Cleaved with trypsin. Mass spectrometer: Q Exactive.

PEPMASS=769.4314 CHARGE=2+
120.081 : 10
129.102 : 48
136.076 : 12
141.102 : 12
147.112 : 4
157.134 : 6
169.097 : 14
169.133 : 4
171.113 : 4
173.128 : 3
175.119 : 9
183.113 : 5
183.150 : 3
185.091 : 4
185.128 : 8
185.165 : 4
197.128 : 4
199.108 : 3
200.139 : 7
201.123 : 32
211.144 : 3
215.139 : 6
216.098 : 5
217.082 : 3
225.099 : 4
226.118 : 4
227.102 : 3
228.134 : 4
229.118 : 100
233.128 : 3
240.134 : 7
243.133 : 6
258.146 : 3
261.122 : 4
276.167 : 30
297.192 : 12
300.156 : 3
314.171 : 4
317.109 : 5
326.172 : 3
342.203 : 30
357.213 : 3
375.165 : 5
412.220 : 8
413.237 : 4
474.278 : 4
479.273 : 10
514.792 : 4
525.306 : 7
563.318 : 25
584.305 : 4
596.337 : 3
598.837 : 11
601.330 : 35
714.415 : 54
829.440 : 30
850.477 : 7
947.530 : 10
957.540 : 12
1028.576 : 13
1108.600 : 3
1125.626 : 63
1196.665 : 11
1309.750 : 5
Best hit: VEIAPAKDLPVETR 50% or VELAPAKDLPVETR 50%
Leucine and isoleucine cannot be told apart here.
Observed mass: 1536.848 Da
Fragment matches (first sequence):
| m/z | ion |
|---|---|
| 141.102 | int(AP-28) |
| 157.134 | int(IA-28) |
| 169.097 | int(AP) |
| 169.133 | int(PV-28) |
| 175.119 | y1 |
| 183.150 | int(LP-28) |
| 185.128 | int(IA) |
| 197.128 | int(PV) |
| 200.139 | int(AK) |
| 201.123 | a2 |
| 211.144 | int(LP) |
| 215.139 | int(EI-28) |
| 229.118 | b2 |
| 240.134 | int(APA) |
| 243.133 | int(EI) |
| 276.167 | y2 |
| 297.192 | int(PAK) |
| 314.171 | int(EIA) |
| 326.172 | int(DLP) |
| 342.203 | b3 |
| 357.213 | int(KDL) |
| 412.220 | int(PAKD) |
| 413.237 | b4 |
| 479.273 | y8^2 |
| 514.792 | y9^2 |
| 525.306 | int(PAKDL) |
| 563.318 | y10^2 |
| 584.305 | y5-17 |
| 598.837 | y11^2 |
| 601.330 | y5 |
| 714.415 | y6 |
| 829.440 | y7 |
| 957.540 | y8 |
| 1028.576 | y9 |
| 1108.600 | y10-17 |
| 1125.626 | y10 |
| 1196.665 | y11 |
| 1309.750 | y12 |